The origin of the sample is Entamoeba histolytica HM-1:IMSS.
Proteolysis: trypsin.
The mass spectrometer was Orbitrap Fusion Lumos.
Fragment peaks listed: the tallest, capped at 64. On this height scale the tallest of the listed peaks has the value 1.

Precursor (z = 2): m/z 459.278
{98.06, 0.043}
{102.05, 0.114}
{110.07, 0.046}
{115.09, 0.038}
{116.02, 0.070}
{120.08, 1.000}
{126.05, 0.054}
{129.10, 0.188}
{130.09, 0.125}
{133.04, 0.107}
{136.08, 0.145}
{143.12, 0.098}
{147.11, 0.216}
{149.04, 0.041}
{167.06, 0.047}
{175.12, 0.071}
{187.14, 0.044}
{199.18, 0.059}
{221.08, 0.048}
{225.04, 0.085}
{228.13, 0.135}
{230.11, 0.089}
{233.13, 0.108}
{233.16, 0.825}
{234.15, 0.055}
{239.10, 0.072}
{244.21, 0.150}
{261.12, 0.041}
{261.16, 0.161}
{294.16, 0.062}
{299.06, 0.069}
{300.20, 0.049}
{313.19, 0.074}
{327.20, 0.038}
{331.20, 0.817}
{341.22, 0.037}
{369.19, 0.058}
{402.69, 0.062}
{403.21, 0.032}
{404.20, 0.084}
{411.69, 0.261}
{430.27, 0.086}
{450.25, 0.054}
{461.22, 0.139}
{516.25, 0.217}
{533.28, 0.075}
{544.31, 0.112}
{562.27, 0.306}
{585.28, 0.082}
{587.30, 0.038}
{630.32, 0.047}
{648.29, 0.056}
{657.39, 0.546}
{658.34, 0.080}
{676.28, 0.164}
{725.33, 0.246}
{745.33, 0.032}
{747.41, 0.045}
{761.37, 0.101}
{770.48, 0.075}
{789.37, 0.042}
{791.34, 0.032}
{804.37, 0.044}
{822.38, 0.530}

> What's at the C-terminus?
Lysine, K.

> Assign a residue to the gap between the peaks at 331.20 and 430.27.
The difference is 99.07, which corresponds to valine (V), residue mass 99.07.

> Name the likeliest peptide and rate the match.
1. FILNVPSK	very strong

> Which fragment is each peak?
120.08  imm F
233.16  a2
331.20  y3
657.39  y6
147.11  y1
129.10  y1-H2O
261.16  b2
228.13  LN internal
130.09  y1-NH3
544.31  y5
430.27  y4
770.48  y7
313.19  y3-H2O
234.15  y2
327.20  LNV internal
341.22  ILN internal

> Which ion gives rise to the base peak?
m/z 120.08: imm F, the immonium ion of phenylalanine.

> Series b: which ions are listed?
b2.

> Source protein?
Peptidase, putative (EHI_175020, C4LZM7), residues 231 to 238.